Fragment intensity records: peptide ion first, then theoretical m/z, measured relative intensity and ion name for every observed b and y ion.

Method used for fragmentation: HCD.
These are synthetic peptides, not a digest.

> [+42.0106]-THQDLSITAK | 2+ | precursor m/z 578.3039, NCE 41
<peaks>
147.113/100% (y1)
218.150/68% (y2)
281.124/58% (b2)
319.151/2% (b5^2)
319.198/61% (y3)
362.667/4% (b6^2)
409.183/46% (b3)
432.282/11% (y4)
469.733/2% (b8^2)
506.775/9% (y9^2)
519.314/12% (y5)
524.210/85% (b4)
632.398/9% (y6)
637.294/36% (b5)
724.326/25% (b6)
747.425/13% (y7)
875.483/8% (y8)
</peaks>

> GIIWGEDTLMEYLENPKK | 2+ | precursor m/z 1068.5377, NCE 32
<peaks>
147.113/5% (y1)
171.113/34% (b2)
275.208/13% (y2)
284.197/70% (b3)
372.261/50% (y3)
470.276/24% (b4)
486.303/42% (y4)
527.298/11% (b5)
615.346/21% (y5)
728.430/33% (y6)
833.903/14% (y14^2)
872.415/10% (b8)
891.493/29% (y7)
926.943/68% (y15^2)
983.485/23% (y16^2)
1020.536/47% (y8)
1151.577/72% (y9)
1264.661/37% (y10)
1365.708/39% (y11)
1480.735/42% (y12)
1609.778/31% (y13)
1666.799/100% (y14)
1852.879/41% (y15)
</peaks>

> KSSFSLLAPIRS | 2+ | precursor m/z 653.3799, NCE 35
<peaks>
216.134/27% (b2)
262.151/10% (y2)
303.166/12% (b3)
375.235/2% (y3)
385.250/6% (y7^2)
450.235/10% (b4)
472.288/77% (y4)
537.267/6% (b5)
543.325/96% (y5)
600.859/8% (b11^2)
650.351/13% (b6)
656.409/100% (y6)
763.435/10% (b7)
769.493/56% (y7)
834.472/12% (b8)
856.525/88% (y8)
1003.594/38% (y9)
1090.625/73% (y10)
1177.658/94% (y11)
</peaks>

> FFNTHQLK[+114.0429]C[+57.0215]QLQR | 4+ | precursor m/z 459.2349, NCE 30
<peaks>
175.119/44% (y1)
295.144/17% (b2)
303.178/71% (y2)
352.679/10% (y5^2)
416.262/89% (y3)
473.748/19% (y6^2)
475.918/16% (y10^3)
513.932/15% (y11^3)
530.290/6% (y7^2)
544.320/47% (y4)
562.955/21% (y12^3)
662.849/30% (y9^2)
704.351/100% (y5)
713.373/42% (y10^2)
770.394/32% (y11^2)
888.436/6% (b7)
946.489/11% (y6)
1059.573/6% (y7)
1187.631/5% (y8)
</peaks>

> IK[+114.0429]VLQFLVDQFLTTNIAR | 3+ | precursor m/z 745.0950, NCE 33
<peaks>
175.119/24% (y1)
246.156/22% (y2)
284.694/1% (b4^2)
348.724/13% (b5^2)
356.229/11% (b2)
359.240/10% (y3)
422.258/28% (b6^2)
455.298/23% (b3)
473.283/27% (y4)
478.800/24% (b7^2)
528.334/7% (b8^2)
532.298/1% (y9^2)
568.382/12% (b4)
574.331/44% (y5)
585.848/2% (b9^2)
639.346/2% (y11^2)
649.877/1% (b10^2)
675.378/100% (y6)
696.440/32% (b5)
723.411/4% (b11^2)
788.462/82% (y7)
843.509/54% (b6)
935.531/42% (y8)
956.593/26% (b7)
1055.661/6% (b8)
1063.589/15% (y9)
1170.688/4% (b9)
1178.616/26% (y10)
1277.685/9% (y11)
1298.747/3% (b10)
</peaks>

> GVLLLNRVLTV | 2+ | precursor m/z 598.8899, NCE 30
<peaks>
157.097/13% (b2)
270.181/71% (b3)
383.265/24% (b4)
407.761/3% (y7^2)
464.303/3% (y8^2)
496.349/5% (b5)
520.845/2% (y9^2)
587.388/19% (y5)
701.430/76% (y6)
814.515/100% (y7)
927.599/49% (y8)
1040.683/14% (y9)
</peaks>